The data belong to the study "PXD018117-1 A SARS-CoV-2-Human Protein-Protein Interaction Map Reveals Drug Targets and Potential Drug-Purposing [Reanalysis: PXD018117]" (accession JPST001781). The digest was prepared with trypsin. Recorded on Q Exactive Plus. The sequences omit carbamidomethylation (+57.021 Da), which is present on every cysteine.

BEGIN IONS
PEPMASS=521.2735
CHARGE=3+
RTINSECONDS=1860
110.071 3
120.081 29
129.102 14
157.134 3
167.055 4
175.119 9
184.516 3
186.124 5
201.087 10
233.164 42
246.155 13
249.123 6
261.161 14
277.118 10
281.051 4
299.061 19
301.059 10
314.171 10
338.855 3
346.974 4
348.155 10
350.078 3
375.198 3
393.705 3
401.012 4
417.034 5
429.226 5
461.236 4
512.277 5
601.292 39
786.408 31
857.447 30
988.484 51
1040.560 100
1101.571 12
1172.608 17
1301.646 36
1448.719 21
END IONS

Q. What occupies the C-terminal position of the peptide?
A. It is arginine (R).

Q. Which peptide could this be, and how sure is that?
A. IFEAIMAGKPEEAR, probability 0.99

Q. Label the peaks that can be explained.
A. imm. F at 120.081; y1 at 175.119; internal GK at 186.124; internal EA at 201.087; a2 at 233.164; y2 at 246.155; internal FE-CO at 249.123; b2 at 261.161; internal FE at 277.118; internal EAI at 314.171; internal FEA at 348.155; y3 at 375.198; y7^2+ at 393.705; y8^2+ at 429.226; b4 at 461.236; y5 at 601.292; y7 at 786.408; y8 at 857.447; y9 at 988.484; b10-H2O at 1040.560; y10 at 1101.571; y11 at 1172.608; y12 at 1301.646; y13 at 1448.719

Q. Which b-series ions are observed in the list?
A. b2 and b4.